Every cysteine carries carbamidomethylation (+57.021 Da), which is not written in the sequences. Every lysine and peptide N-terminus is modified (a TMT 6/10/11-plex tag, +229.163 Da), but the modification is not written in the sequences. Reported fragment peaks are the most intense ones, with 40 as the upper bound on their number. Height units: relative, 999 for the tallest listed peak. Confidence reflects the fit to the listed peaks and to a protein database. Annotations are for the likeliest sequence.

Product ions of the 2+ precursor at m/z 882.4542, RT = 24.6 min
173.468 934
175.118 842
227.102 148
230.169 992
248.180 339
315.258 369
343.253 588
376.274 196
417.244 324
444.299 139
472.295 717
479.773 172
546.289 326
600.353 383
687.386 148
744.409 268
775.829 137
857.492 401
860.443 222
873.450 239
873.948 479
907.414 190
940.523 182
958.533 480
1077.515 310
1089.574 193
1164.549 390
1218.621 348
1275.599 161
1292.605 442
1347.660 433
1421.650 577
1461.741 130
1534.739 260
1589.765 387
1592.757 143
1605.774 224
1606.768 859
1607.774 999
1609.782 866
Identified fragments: y1 (175.12); y3 (417.24); y4 (546.29); y7 (907.41); y9 (1077.52); y10 (1164.55); y11 (1292.61); y12 (1421.65); b1 (343.25); b2 (472.30); b3 (600.35); b4 (687.39); b5 (744.41); b6 (857.49); b7 (958.53); b8 (1089.57); b9 (1218.62); b10 (1347.66); b7-H2O (940.52); a1 (315.26); a2 (444.30); parent-H2O 2+ (873.45); parent-NH3 2+ (873.95); intact tag (230.17)
Possible identities: {"LEQSGLTMEELER": 0.99}
Modifications: only the fixed ones | Elemental formula: C71[13C]4H127N18[15N]O27S | Error: -2.0 ppm | Share of listed intensity explained: 61% | Species: Chaetomium thermophilum | Residues whose order the peaks leave open: L11-E12

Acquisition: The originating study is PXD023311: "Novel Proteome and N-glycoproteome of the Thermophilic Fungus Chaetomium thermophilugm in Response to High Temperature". Species of origin: Thermochaetoides thermophila. The protease here was trypsin. Setup: Q Exactive Plus, HCD.